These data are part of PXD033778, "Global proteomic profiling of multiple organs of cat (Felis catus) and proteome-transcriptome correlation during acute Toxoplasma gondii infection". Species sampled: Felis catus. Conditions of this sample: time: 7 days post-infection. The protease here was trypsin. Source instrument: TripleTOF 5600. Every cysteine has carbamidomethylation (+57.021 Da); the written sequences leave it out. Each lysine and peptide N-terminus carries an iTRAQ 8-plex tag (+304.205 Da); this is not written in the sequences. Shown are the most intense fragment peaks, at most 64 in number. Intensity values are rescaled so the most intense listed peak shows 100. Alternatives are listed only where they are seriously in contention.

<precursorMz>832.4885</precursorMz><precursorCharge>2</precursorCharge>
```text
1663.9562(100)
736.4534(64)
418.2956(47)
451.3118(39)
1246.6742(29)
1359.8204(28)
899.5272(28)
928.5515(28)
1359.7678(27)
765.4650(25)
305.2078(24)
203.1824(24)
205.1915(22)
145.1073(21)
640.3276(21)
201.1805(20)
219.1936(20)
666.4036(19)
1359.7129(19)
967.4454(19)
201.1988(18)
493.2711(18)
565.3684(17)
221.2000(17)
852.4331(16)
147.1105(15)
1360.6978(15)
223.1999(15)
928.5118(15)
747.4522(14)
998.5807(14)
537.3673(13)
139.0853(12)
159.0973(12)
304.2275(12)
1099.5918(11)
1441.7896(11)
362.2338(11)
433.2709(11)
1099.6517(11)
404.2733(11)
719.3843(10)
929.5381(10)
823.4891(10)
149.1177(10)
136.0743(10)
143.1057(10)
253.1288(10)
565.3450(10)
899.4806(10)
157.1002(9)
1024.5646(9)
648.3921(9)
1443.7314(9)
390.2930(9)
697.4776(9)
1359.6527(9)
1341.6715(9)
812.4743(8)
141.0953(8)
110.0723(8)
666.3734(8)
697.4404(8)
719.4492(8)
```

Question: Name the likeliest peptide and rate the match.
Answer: LFTVYPSTK
Reliability: near certain, 99%

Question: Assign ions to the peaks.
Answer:
Imm-Y 136.0743
b1 418.2956
y1 451.3118
a2 537.3673
b2 565.3684
b3-H2O 648.3921
b3 666.4036
y4 736.4534
parent-H2O^2 823.4891
y5 899.5272
b5 928.5515
y6 998.5807
y7 1099.6517
y8 1246.6742